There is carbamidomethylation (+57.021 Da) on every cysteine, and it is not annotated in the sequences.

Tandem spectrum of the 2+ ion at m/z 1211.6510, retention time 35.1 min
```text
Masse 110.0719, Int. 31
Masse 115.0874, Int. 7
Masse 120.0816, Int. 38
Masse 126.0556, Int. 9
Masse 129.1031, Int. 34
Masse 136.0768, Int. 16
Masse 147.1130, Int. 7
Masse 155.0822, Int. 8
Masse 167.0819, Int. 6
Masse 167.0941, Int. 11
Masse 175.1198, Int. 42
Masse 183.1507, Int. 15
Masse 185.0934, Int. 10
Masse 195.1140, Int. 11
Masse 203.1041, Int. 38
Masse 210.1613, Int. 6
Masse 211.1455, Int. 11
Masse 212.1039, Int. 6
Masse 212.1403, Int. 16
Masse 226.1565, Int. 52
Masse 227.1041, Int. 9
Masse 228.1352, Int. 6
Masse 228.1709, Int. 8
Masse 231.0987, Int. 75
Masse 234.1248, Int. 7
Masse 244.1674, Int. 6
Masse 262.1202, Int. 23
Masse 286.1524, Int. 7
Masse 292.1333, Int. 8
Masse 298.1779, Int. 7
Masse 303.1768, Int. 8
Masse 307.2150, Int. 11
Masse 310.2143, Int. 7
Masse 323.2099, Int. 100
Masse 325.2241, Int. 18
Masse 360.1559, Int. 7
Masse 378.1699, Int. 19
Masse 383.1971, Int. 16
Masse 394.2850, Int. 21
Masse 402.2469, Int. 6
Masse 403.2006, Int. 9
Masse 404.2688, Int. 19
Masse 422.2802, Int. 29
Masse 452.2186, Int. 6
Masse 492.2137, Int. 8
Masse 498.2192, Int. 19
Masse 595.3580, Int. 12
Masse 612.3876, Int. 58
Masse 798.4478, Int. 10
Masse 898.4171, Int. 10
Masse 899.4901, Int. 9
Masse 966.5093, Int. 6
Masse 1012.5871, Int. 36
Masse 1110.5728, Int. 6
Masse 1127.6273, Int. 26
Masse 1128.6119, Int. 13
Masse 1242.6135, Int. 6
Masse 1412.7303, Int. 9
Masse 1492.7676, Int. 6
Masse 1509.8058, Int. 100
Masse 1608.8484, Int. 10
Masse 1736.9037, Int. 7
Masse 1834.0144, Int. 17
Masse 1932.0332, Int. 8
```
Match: TEFNPPKVPGLDDITGEPLVQR [confident, 99%]
Calculated monoisotopic mass: 2421.2540 Da
Precursor mass error: +13.8 ppm
Explained intensity: 76%
Observed mass: 2421.287 Da
Specificity: one end was not made by the enzyme
Ions assigned:
```text
Masse 110.0719, Int. 31 unknown
Masse 115.0874, Int. 7 unknown
Masse 120.0816, Int. 38 immonium F
Masse 126.0556, Int. 9 unknown
Masse 129.1031, Int. 34 unknown
Masse 136.0768, Int. 16 unknown
Masse 147.1130, Int. 7 unknown
Masse 155.0822, Int. 8 internal PG
Masse 167.0819, Int. 6 unknown
Masse 167.0941, Int. 11 unknown
Masse 175.1198, Int. 42 y1
Masse 183.1507, Int. 15 internal PL-CO
Masse 185.0934, Int. 10 unknown
Masse 195.1140, Int. 11 internal PP
Masse 203.1041, Int. 38 a2
Masse 210.1613, Int. 6 unknown
Masse 211.1455, Int. 11 internal PL
Masse 212.1039, Int. 6 internal NP
Masse 212.1403, Int. 16 unknown
Masse 226.1565, Int. 52 internal PK
Masse 227.1041, Int. 9 internal EP
Masse 228.1352, Int. 6 internal VQ
Masse 228.1709, Int. 8 internal KV
Masse 231.0987, Int. 75 b2
Masse 234.1248, Int. 7 internal FN-CO
Masse 244.1674, Int. 6 unknown
Masse 262.1202, Int. 23 internal FN
Masse 286.1524, Int. 7 y2-NH3
Masse 292.1333, Int. 8 unknown
Masse 298.1779, Int. 7 unknown
Masse 303.1768, Int. 8 y2
Masse 307.2150, Int. 11 unknown
Masse 310.2143, Int. 7 internal PLV
Masse 323.2099, Int. 100 internal PPK
Masse 325.2241, Int. 18 internal PKV
Masse 360.1559, Int. 7 b3-H2O
Masse 378.1699, Int. 19 b3
Masse 383.1971, Int. 16 internal PGLD
Masse 394.2850, Int. 21 unknown
Masse 402.2469, Int. 6 y3
Masse 403.2006, Int. 9 unknown
Masse 404.2688, Int. 19 unknown
Masse 422.2802, Int. 29 internal PPKV
Masse 452.2186, Int. 6 unknown
Masse 492.2137, Int. 8 b4
Masse 498.2192, Int. 19 internal PGLDD
Masse 595.3580, Int. 12 y5-NH3
Masse 612.3876, Int. 58 y5
Masse 798.4478, Int. 10 y7
Masse 898.4171, Int. 10 unknown
Masse 899.4901, Int. 9 y8
Masse 966.5093, Int. 6 unknown
Masse 1012.5871, Int. 36 y9
Masse 1110.5728, Int. 6 y10-NH3
Masse 1127.6273, Int. 26 y10
Masse 1128.6119, Int. 13 unknown
Masse 1242.6135, Int. 6 y11
Masse 1412.7303, Int. 9 y13
Masse 1492.7676, Int. 6 y14-NH3
Masse 1509.8058, Int. 100 y14
Masse 1608.8484, Int. 10 y15
Masse 1736.9037, Int. 7 unknown
Masse 1834.0144, Int. 17 y17
Masse 1932.0332, Int. 8 unknown
```

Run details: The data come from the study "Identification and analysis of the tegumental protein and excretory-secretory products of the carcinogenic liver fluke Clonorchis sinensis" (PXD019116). Species listed for the study: Rattus norvegicus and Clonorchis sinensis. Recorded for this sample: time: adult stage. Proteins were digested with trypsin. The measurements were made on LTQ Orbitrap Elite.